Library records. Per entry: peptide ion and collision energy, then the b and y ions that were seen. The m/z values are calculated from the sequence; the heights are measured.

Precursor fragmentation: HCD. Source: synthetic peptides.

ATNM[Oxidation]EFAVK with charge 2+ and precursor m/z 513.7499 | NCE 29
peak 147.113 I=60 y1
peak 173.092 I=48 b2
peak 246.181 I=22 y2
peak 287.135 I=7 b3
peak 317.218 I=26 y3
peak 370.686 I=8 y6++
peak 427.707 I=50 y7++
peak 434.170 I=4 b4
peak 464.287 I=26 y4
peak 478.231 I=40 y8++
peak 563.213 I=4 b5
peak 593.329 I=39 y5
peak 710.281 I=4 b6
peak 740.365 I=42 y6
peak 781.319 I=5 b7
peak 854.408 I=100 y7
peak 880.387 I=3 b8
peak 955.455 I=8 y8

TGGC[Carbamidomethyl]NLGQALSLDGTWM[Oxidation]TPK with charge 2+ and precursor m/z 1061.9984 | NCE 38
peak 147.113 I=25 y1
peak 159.076 I=23 b2
peak 216.098 I=22 b3
peak 244.166 I=100 y2
peak 345.213 I=48 y3
peak 376.129 I=33 b4
peak 490.171 I=26 b5
peak 492.249 I=31 y4
peak 603.255 I=41 b6
peak 660.277 I=14 b7
peak 678.328 I=32 y5
peak 779.376 I=9 y6
peak 788.336 I=5 b8
peak 836.397 I=42 y7
peak 859.373 I=12 b9
peak 951.424 I=23 y8
peak 972.457 I=4 b10
peak 1064.508 I=15 y9
peak 1151.540 I=31 y10
peak 1264.624 I=15 y11
peak 1335.661 I=6 y12

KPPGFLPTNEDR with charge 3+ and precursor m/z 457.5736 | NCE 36
peak 175.119 I=86 y1
peak 226.155 I=27 b2
peak 290.146 I=50 y2
peak 320.694 I=1 b6++
peak 323.208 I=2 b3
peak 366.170 I=25 y6++
peak 380.229 I=16 b4
peak 419.188 I=19 y3
peak 527.298 I=88 b5
peak 533.231 I=71 y4
peak 634.279 I=99 y5
peak 640.382 I=41 b6
peak 731.332 I=100 y6
peak 844.416 I=1 y7
peak 991.484 I=1 y8

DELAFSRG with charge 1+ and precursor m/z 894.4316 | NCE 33
peak 232.140 I=5 y2
peak 245.077 I=39 b2
peak 319.172 I=9 y3
peak 358.161 I=68 b3
peak 429.198 I=53 b4
peak 466.241 I=9 y4
peak 537.278 I=7 y5
peak 576.266 I=8 b5
peak 650.362 I=51 y6
peak 663.298 I=3 b6
peak 779.405 I=100 y7
peak 819.400 I=14 b7

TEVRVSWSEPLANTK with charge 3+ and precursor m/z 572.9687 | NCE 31
peak 147.113 I=30 y1
peak 231.098 I=22 b2
peak 248.160 I=7 y2
peak 322.192 I=73 y6++
peak 362.203 I=12 y3
peak 429.727 I=3 b7++
peak 433.241 I=28 y4
peak 473.243 I=3 b8++
peak 486.267 I=4 b4
peak 523.269 I=3 y9++
peak 546.325 I=21 y5
peak 585.336 I=3 b5
peak 643.377 I=100 y6
peak 672.367 I=22 b6
peak 678.351 I=4 b12++
peak 743.904 I=12 y13++
peak 772.420 I=10 y7
peak 785.897 I=5 b14++
peak 858.447 I=13 b7
peak 859.452 I=16 y8
peak 945.479 I=14 b8
peak 1074.521 I=16 b9

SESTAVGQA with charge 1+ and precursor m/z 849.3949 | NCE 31
peak 217.082 I=43 b2
peak 218.114 I=19 y2
peak 275.135 I=39 y3
peak 304.114 I=38 b3
peak 374.203 I=34 y4
peak 476.199 I=100 b5
peak 575.267 I=32 b6